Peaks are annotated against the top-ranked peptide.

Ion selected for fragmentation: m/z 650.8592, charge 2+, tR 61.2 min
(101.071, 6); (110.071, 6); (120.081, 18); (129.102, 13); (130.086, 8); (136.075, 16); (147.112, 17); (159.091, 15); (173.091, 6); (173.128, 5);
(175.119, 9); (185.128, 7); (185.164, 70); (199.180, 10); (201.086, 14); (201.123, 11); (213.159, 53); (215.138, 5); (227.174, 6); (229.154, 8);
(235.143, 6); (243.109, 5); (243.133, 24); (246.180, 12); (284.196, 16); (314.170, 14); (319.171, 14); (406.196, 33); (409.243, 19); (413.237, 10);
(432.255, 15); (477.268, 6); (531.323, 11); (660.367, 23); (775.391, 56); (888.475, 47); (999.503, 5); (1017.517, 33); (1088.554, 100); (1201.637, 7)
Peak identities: 173.091 = int AE-CO, 175.119 = y1, 185.128 = int LA, 185.164 = a2, 201.086 = int AE, 213.159 = b2, 215.138 = int EI-CO, 243.133 = int EI, 284.196 = b3, 314.170 = int LAE, 319.171 = y3, 413.237 = b4, 432.255 = y4, 531.323 = y5, 660.367 = y6, 775.391 = y7, 888.475 = y8, 999.503 = y9-H2O, 1017.517 = y9, 1088.554 = y10, 1201.637 = y11
Peptide call: VLAEIDEVLGSR (99%)
Chemical formula: C56H97N15O20
Measured neutral mass: 1299.704 Da
Stretches of unproven order: G10-S11

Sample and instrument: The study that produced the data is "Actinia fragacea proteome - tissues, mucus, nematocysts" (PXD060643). The biological material was derived from Actinia fragacea. Sample conditions: material: nematocysts; extract: SDT buffer protein extract, trypsin digest. Peptides were generated by digestion with trypsin. MS used: Q Exactive HF.